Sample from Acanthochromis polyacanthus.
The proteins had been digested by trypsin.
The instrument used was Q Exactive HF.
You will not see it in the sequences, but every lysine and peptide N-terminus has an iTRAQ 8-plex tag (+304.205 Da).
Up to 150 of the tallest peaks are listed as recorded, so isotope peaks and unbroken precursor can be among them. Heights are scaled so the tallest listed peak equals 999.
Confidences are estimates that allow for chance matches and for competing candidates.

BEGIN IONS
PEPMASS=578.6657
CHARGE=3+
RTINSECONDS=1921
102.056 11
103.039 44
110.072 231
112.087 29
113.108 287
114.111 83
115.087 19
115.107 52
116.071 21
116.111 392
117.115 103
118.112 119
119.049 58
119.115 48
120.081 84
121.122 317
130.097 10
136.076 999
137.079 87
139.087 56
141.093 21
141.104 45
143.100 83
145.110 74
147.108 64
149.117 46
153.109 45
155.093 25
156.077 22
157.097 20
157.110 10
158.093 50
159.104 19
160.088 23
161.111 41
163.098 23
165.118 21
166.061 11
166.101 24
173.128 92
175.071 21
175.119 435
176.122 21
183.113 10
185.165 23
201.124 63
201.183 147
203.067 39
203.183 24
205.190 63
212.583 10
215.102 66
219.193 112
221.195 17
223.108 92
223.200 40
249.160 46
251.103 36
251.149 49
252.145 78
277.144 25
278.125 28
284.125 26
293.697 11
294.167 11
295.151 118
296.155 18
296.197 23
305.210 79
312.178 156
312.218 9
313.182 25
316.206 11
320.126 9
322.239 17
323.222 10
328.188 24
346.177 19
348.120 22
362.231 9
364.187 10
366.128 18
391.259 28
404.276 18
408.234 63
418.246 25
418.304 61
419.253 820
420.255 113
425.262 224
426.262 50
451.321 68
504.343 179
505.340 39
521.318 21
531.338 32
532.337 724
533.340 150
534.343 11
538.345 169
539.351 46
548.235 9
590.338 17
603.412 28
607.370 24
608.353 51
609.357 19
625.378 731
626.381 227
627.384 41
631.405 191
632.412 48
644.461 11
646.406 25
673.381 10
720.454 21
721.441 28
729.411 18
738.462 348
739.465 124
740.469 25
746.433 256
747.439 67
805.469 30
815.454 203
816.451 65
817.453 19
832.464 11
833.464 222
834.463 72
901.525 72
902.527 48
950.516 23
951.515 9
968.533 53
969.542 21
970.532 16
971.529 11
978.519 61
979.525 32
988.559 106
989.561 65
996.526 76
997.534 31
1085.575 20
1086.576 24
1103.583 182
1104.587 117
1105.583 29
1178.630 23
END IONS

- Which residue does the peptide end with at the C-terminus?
  R, arginine.

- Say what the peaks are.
  * 110.072 = imm. H
* 112.087 = imm. R-NH3
* 113.108 = reporter ion
* 114.111 = reporter ion
* 115.107 = reporter ion
* 116.111 = reporter ion
* 117.115 = reporter ion
* 118.112 = reporter ion
* 119.115 = reporter ion
* 121.122 = reporter ion
* 136.076 = imm. Y
* 137.079 = imm. Y isotope
* 157.110 = y1-H2O
* 158.093 = y1-NH3
* 173.128 = LS-CO internal
* 175.071 = DS-CO internal
* 175.119 = y1
* 176.122 = y1 isotope
* 183.113 = LS-H2O internal
* 201.124 = LS internal
* 203.067 = DS internal
* 215.102 = VD internal
* 223.108 = SY-CO internal
* 251.103 = SY internal
* 251.149 = IH internal
* 294.167 = y2-H2O
* 295.151 = y2-NH3
* 296.155 = y2-NH3 isotope
* 305.210 = cleaved tag
* 312.178 = y2
* 313.182 = y2 isotope
* 328.188 = LVD internal
* 346.177 = SYL-H2O internal
* 348.120 = DSY-H2O internal
* 364.187 = SYL internal
* 366.128 = DSY internal
* 391.259 = a1
* 408.234 = y3-NH3
* 419.253 = b1
* 420.255 = b1 isotope
* 425.262 = y3
* 426.262 = y3 isotope
* 504.343 = a2
* 521.318 = y4-NH3
* 532.337 = b2
* 533.340 = b2 isotope
* 534.343 = b2 2nd isotope
* 538.345 = y4
* 539.351 = y4 isotope
* 603.412 = a3
* 607.370 = y5-H2O
* 608.353 = y5-NH3
* 609.357 = y5-NH3 isotope
* 625.378 = y5
* 626.381 = y5 isotope
* 627.384 = y5 2nd isotope
* 631.405 = b3
* 632.412 = b3 isotope
* 720.454 = y6-H2O
* 721.441 = y6-NH3
* 729.411 = b4-NH3
* 738.462 = y6
* 739.465 = y6 isotope
* 740.469 = y6 2nd isotope
* 746.433 = b4
* 747.439 = b4 isotope
* 805.469 = a5
* 815.454 = b5-H2O
* 816.451 = b5-H2O isotope
* 817.453 = b5-H2O 2nd isotope
* 833.464 = b5
* 834.463 = b5 isotope
* 901.525 = y7
* 902.527 = y7 isotope
* 968.533 = a6
* 969.542 = a6 isotope
* 978.519 = b6-H2O
* 979.525 = b6-H2O isotope
* 988.559 = y8
* 989.561 = y8 isotope
* 996.526 = b6
* 997.534 = b6 isotope
* 1085.575 = y9-H2O
* 1086.576 = y9-H2O isotope
* 1103.583 = y9
* 1104.587 = y9 isotope
* 1105.583 = y9 2nd isotope
* 1178.630 = b8-H2O

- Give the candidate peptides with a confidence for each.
  NLVDSYLSIIHR
Chance of being right: 99%

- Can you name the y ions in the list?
  y1, y2, y3, y4, y5, y6, y7, y8 and y9.